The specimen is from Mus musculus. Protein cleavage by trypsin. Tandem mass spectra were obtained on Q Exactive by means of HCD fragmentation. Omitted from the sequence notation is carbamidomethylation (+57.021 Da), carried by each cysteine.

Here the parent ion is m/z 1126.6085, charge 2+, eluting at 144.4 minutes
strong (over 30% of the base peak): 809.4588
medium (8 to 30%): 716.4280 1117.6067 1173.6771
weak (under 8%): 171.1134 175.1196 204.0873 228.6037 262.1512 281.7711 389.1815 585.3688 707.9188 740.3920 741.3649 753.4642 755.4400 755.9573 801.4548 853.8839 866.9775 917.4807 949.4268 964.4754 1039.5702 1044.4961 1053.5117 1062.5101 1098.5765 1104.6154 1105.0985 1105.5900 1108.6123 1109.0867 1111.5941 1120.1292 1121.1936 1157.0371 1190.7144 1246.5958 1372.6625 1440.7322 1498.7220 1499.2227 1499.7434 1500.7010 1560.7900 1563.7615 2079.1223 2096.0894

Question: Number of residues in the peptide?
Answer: It contains 21 residues.

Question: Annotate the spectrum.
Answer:
175.1196: y(1)+
262.1512: y(2)+
585.3688: y(5)+
707.9188: y(13)-NH3++
716.4280: y(13)++
741.3649: b(14)-H2O++
753.4642: y(7)+
809.4588: y(15)++
866.9775: y(16)++
949.4268: b(9)+
1044.4961: b(10)-H2O+
1062.5101: b(10)+
1117.6067: parent-H2O++
1173.6771: y(11)-NH3+
1190.7144: y(11)+
1246.5958: b(12)+
1499.7434: b(14)+

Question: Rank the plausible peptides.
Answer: ASFITDGEQLPSPRPAPLLSR (prob. 0.99)

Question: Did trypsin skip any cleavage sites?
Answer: The peptide contains none.

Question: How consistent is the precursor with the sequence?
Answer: A theoretical m/z of 1126.6053 puts the error at +2.8 ppm.

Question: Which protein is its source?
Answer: Alpha-methylacyl-CoA racemase (Amacr, O09174), residues 312 to 332.